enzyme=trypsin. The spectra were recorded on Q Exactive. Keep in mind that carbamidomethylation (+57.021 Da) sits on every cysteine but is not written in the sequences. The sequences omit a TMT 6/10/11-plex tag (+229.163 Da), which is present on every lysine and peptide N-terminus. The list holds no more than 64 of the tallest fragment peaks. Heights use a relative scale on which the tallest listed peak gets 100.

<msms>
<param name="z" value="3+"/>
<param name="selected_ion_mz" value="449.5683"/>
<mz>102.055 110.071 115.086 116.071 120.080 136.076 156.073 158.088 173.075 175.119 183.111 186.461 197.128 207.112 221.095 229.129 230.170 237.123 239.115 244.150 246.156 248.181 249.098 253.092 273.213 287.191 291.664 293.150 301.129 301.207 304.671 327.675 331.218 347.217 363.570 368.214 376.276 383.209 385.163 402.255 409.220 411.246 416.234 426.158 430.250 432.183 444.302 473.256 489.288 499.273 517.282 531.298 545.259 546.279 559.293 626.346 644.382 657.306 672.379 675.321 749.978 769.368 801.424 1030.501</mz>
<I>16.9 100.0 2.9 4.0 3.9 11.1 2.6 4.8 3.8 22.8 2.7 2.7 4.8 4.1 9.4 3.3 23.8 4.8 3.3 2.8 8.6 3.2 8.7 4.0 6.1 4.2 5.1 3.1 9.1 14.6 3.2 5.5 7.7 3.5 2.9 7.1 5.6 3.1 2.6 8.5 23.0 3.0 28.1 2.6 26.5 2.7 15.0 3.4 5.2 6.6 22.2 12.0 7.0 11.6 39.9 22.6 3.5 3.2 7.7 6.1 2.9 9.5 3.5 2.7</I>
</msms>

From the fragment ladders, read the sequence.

A neutral mass of 1345.683 Da follows from the precursor at m/z 449.5683 with charge 3+.

With water plus a proton (19.018) as the starting point, the y ladder from the C-terminus reads:
y1 175.119: +156.101 = R
y2 246.156: +71.037 = A
y3 409.220: +163.064 = Y
y4 546.279: +137.059 = H
y5 675.321: +129.042 = E
From the last y ion up to MH+: 671.37 = residues left unassigned

b series, N-terminal end first, starting from the mass of a proton (1.007):
b1 301.207: +300.200 = A with the terminal +229.16
b2 430.250: +129.043 = E
b3 559.293: +129.043 = E
b4 672.379: +113.086 = L/I
b5 801.424: +129.045 = E

The match is AEEIEHYAR (calculated mass 1345.683 Da). These steps cannot tell L from I.

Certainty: very strong, 99%
Peaks accounted for:
imm E 102.055
imm H 110.071
imm Y 136.076
y1 175.119
y2-NH3 229.129
tag ion 230.170
y2 246.156
a1 273.213
internal HY 301.129
b1 301.207
a2 402.255
y3 409.220
b2 430.250
a3 531.298
y4 546.279
b3 559.293
a4 644.382
y5-H2O 657.306
b4 672.379
y5 675.321
b5 801.424